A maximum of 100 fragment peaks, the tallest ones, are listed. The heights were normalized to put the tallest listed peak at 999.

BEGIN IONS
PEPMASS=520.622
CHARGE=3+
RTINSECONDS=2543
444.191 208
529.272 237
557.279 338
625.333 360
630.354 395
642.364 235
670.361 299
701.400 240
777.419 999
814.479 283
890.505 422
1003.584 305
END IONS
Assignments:
mz,ion
777.419,y6
890.505,y7
1003.584,y8
557.279,b5
670.361,b6
642.364,a6
444.191,int(GEWA)
Assignment: LGEWALLEQPYIK
Probability correct: 0.90
Modifications: none
Elemental formula: C75H114N16O20
Monoisotopic mass: 1558.8395 Da
Backbone bonds with an ion: 3 of 12
Measured neutral mass: 1558.844 Da
Order taken from the database: L1-A5, E8-K13

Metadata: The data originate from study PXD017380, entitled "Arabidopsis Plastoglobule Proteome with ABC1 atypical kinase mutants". The sample comes from Arabidopsis thaliana. The sample: strain: Col-0; time: 2.5 weeks growth; medium: soil, 16 hour photoperiod. Proteins were cut into peptides with trypsin. Note that the instrument was Q Exactive.